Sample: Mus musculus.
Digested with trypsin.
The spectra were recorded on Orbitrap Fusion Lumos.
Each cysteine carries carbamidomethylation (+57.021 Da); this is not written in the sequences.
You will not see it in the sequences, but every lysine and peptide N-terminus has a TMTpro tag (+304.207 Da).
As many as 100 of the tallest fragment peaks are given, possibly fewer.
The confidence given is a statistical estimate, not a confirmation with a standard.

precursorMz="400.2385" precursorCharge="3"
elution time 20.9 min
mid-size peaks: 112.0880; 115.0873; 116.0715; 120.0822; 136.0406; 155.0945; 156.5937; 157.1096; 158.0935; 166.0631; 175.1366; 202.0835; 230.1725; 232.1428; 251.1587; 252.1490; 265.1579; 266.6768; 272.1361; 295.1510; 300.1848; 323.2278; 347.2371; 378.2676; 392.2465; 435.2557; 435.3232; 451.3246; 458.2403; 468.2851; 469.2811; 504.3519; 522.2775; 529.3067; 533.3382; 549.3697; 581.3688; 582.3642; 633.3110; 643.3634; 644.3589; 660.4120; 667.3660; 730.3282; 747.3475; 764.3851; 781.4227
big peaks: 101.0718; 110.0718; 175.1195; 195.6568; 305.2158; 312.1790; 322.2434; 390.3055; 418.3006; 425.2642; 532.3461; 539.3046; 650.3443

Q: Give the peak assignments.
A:
m/z 101.0718: imm. Q
m/z 110.0718: imm. H
m/z 112.0880: imm. R-NH3
m/z 156.5937: y2++
m/z 157.1096: y1-H2O
m/z 158.0935: y1-NH3
m/z 175.1195: y1
m/z 295.1510: y2-NH3
m/z 305.2158: whole tag
m/z 312.1790: y2
m/z 390.3055: a1
m/z 418.3006: b1
m/z 425.2642: y3
m/z 504.3519: a2
m/z 522.2775: y4-NH3
m/z 532.3461: b2
m/z 539.3046: y4
m/z 650.3443: y5-NH3
m/z 660.4120: b3
m/z 667.3660: y5
m/z 764.3851: y6-NH3

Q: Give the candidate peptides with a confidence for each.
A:
#1 INQNLHR | 99%